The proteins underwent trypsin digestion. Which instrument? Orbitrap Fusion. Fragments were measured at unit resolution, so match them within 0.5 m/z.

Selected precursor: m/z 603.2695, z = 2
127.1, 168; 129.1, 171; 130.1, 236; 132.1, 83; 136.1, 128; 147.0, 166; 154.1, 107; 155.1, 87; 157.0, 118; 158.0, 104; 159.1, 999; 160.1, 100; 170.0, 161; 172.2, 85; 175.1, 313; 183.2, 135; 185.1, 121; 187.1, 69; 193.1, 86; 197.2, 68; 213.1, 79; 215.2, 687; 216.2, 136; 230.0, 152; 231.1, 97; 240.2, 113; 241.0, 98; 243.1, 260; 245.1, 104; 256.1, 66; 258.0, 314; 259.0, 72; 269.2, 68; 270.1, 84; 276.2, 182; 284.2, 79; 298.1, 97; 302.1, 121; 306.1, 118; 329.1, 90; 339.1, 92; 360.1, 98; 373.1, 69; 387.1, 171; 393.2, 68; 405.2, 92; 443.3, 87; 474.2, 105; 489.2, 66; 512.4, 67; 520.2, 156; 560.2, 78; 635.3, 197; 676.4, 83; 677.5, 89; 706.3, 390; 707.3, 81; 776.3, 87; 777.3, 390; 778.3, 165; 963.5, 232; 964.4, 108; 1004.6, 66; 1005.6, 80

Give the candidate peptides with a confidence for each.
LEWAADDEEK
Match confidence: 0.99
Other possibilities: none in contention

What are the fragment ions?
159.1 = imm(W), 215.2 = a2, 777.3 = y7, 706.3 = y6, 243.1 = b2, 130.1 = y1-NH3, 963.5 = y8, 635.3 = y5, 276.2 = y2, 129.1 = y1-H2O, 147.0 = y1, 778.3 = y7 M+1, 520.2 = y4, 964.4 = y8 M+1, 405.2 = y3, 707.3 = y6 M+1

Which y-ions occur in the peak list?
y1, y2, y3, y4, y5, y6, y7 and y8.

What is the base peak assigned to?
Peak m/z 159.1 -> imm(W): the immonium ion of tryptophan.

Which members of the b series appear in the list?
b2.